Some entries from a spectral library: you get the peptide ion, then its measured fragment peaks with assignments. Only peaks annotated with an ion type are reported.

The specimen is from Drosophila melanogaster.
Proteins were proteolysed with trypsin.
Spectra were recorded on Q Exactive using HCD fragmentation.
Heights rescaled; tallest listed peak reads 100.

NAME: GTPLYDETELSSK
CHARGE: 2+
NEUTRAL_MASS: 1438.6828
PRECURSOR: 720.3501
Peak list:
129.10=69 [y1-H2O+]
130.09=22 [y1-NH3+]
136.08=62 [imm. Y]
147.11=42 [y1+]
228.13=31 [a3+]
238.12=26 [b3-H2O+]
321.18=30 [y3+]
434.26=28 [y4+]
446.20=27 [y8-NH3++]
641.31=34 [y11++]
793.39=24 [y7+]
908.42=43 [y8+]
1071.48=100 [y9+]
1184.56=32 [y10+]
Probability: 99%

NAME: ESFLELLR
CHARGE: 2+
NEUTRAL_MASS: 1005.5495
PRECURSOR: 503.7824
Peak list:
102.06=10 [a1+]
120.08=100 [imm. F]
158.09=4 [y1-NH3+]
175.12=33 [y1+]
189.09=9 [a2+]
199.07=14 [b2-H2O+]
215.14=4 [LE-CO internal]
217.08=6 [b2+]
233.16=13 [FL-CO internal]
243.13=12 [LE internal]
261.16=5 [FL internal]
271.18=10 [y2-NH3+]
288.20=15 [y2+]
346.14=7 [b3-H2O+]
356.22=3 [LEL internal]
401.29=36 [y3+]
459.22=3 [b4-H2O+]
512.32=8 [y4-H2O+]
530.33=71 [y4+]
643.41=45 [y5+]
790.48=22 [y6+]
877.51=6 [y7+]
Probability: 99%

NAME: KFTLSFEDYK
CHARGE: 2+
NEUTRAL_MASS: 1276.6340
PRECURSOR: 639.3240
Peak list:
102.06=12 [imm. E]
120.08=33 [imm. F]
129.10=100 [y1-H2O+]
130.09=16 [y1-NH3+]
136.08=70 [imm. Y]
147.11=28 [y1+]
310.18=32 [y2+]
425.20=8 [y3+]
479.18=6 [SFED internal]
788.35=13 [y6+]
901.43=8 [y7+]
1002.48=13 [y8+]
1149.55=7 [y9+]
Probability: 99%

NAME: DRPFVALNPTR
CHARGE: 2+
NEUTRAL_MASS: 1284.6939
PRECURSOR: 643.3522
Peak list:
120.08=77 [imm. F]
158.09=23 [y1-NH3+]
175.12=100 [y1+]
217.13=12 [PF-CO internal]
228.13=16 [LN internal]
245.13=13 [PF internal]
255.11=53 [b2-NH3+]
272.14=34 [b2+]
585.84=85 [y10++]
634.84=14 [prec-NH3++]
671.38=15 [y6+]
770.46=13 [y7+]
913.49=14 [b8+]
1014.57=54 [y9+]
Probability: 99%